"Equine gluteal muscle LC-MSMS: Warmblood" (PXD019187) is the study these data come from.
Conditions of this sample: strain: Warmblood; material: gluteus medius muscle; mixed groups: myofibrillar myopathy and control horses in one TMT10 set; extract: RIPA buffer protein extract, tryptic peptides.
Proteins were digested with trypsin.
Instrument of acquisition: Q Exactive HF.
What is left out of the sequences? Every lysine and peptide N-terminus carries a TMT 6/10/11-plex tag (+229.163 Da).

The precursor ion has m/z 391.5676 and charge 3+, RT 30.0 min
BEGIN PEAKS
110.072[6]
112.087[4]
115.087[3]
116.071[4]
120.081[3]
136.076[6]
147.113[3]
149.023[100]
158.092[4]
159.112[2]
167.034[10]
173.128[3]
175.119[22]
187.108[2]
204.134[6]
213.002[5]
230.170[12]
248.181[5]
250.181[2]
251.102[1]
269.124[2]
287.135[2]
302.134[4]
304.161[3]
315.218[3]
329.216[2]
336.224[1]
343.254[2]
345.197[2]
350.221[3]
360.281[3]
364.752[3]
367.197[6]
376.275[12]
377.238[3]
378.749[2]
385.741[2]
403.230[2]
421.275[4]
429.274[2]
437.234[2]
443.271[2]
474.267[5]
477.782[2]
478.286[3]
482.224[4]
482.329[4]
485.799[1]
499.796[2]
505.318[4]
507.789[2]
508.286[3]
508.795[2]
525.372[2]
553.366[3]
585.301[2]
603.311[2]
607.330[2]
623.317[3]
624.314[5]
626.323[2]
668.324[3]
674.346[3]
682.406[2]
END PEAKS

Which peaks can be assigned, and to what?
y1+: 175.119
cleaved tag: 230.170
y4+: 474.267
immonium R-NH3: 112.087
b2-NH3+: 482.329
y1-NH3+: 158.092
b3-NH3+: 553.366
b4++: 350.221
y2+: 304.161
y6+: 674.346
b1+: 343.254
y3+: 403.230
y2-NH3+: 287.135
b4-NH3+: 682.406
b2++: 250.181
b7++: 499.796
b5++: 385.741
y5-H2O+: 585.301
y5+: 603.311

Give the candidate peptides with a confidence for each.
LRAEAVER 0.99

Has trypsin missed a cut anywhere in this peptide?
1 altogether: after R2.

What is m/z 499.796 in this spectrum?
m/z 499.796 is labelled b7++, which refers to the first 7 residues (LRAEAVE), charge 2+.